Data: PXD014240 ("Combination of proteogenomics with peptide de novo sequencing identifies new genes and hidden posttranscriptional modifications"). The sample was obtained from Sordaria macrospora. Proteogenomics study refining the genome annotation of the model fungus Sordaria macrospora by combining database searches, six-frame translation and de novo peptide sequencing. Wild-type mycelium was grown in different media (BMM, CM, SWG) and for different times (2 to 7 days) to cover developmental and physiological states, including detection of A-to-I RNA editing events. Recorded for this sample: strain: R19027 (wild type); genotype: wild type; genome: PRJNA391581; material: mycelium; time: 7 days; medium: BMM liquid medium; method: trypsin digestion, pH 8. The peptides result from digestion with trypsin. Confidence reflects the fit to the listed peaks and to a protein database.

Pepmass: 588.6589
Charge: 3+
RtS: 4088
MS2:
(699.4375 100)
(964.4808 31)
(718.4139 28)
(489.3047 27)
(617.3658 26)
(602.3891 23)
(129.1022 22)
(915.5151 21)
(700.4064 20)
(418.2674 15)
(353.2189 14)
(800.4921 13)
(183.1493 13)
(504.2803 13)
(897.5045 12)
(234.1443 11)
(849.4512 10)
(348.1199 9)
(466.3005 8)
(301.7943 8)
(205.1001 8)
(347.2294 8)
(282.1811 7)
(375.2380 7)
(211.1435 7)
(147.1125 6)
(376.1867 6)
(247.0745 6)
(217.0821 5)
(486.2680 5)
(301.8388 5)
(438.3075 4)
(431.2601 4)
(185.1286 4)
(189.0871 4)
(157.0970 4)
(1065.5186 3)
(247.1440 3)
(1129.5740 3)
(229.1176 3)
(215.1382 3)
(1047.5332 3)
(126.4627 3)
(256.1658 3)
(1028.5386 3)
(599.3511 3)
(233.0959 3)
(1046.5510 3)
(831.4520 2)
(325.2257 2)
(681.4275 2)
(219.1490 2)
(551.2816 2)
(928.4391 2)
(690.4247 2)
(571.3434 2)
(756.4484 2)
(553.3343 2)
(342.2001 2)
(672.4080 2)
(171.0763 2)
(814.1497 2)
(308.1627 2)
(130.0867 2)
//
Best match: KFVEITMDTPLAALSK
How sure: very high
Modified residues: none
Elemental formula: C80H134N18O24S
Error: +0.5 ppm
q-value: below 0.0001
Protein match: Cystathionine beta-synthase (SMACR_09602, A0A8S8ZJL7)
Precursor neutral mass: 1762.955 Da
Residues the ladder does not order: K1-V3
Matched peaks: 129.10 -> y1-H2O | 130.09 -> y1-NH3 | 147.11 -> y1 | 183.15 -> internal PL-CO | 185.13 -> internal LA | 189.09 -> internal DT-CO | 205.10 -> internal TM-CO | 211.14 -> internal PL | 215.14 -> internal IT | 217.08 -> internal DT | 219.15 -> internal FV-CO | 229.12 -> internal VE | 233.10 -> internal TM | 234.14 -> y2 | 247.07 -> internal MD | 247.14 -> internal FV | 256.17 -> internal LAA | 282.18 -> internal PLA | 342.20 -> internal VEI | 347.23 -> y3 | 348.12 -> internal TMD | 353.22 -> internal PLAA | 375.24 -> b3 | 376.19 -> internal FVE | 418.27 -> y4 | 466.30 -> internal PLAAL | 486.27 -> b4-H2O | 489.30 -> y5 | 504.28 -> b4 | 553.33 -> internal PLAALS | 599.35 -> b5-H2O | 602.39 -> y6 | 617.37 -> b5 | 681.43 -> y7-H2O | 699.44 -> y7 | 700.41 -> b6-H2O | 718.41 -> b6 | 800.49 -> y8 | 831.45 -> b7-H2O | 849.45 -> b7 | 897.50 -> y9-H2O | 915.52 -> y9 | 964.48 -> b8 | 1028.54 -> y10-H2O | 1046.55 -> y10 | 1047.53 -> b9-H2O | 1065.52 -> b9 | 1129.57 -> y11-H2O